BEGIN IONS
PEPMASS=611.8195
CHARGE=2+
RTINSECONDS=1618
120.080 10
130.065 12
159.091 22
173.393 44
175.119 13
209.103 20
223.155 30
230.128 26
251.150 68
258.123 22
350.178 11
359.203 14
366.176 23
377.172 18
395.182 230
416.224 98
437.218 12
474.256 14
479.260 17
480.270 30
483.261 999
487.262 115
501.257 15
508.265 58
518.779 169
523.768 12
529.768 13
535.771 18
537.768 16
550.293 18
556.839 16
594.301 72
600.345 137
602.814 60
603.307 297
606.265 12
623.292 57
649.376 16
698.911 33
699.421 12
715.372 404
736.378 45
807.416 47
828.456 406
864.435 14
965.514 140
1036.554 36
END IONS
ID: WAHLDIAGPSR 99%
Mods: none | Explained intensity: 91% | Bonds covered: 9 of 10 | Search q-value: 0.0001 | Protein: Probable cytosol aminopeptidase (pepA, A0A0D8FY16) | Protein's organism: Ferrimicrobium acidiphilum | Neutral mass: 1221.624 Da
Fragment annotation: y1 +R = 175.119; y3 +PS = 359.203; y4 +G = 416.224; y5 +A = 487.262; y6 +I = 600.345; y7 +D = 715.372; y8 +L = 828.456; y9 +H = 965.514; y9^2+ = 483.261; y10 +A = 1036.554; y10^2+ = 518.779; b2 +WA = 258.123; b3 +H = 395.182; b4 +L = 508.265; b5 +D = 623.292; b6 +I = 736.378; b7 +A = 807.416; b8 +G = 864.435; y9-H2O^2+ = 474.256; b3-H2O = 377.172; a2 = 230.128; a4 = 480.270; parent-H2O^2+ = 602.814; parent-NH3^2+ = 603.307; int AH = 209.103; int HL-CO = 223.155; int HL = 251.150; int HLD = 366.176; int HLDI = 479.260; immonium W = 159.091

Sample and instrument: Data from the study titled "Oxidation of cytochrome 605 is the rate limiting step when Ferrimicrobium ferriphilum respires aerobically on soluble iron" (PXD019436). Sample: Ferrimicrobium acidiphilum DSM 19497. The study asks which respiratory proteins let the acidophilic actinobacterium Ferrimicrobium acidiphilum oxidise extracellular ferrous iron, combining in situ absorbance kinetics on intact cells with genomic and proteomic analysis. For the proteome, a single cell pellet was digested and fractionated offline into 12 fractions, each analysed by LC-MS/MS. The sample: run type: fraction series; strain: DSM 19497; material: cells; fraction: basic reverse phase fraction 11. The peptides result from digestion with trypsin. MS/MS on Orbitrap Fusion, fragmentation by HCD.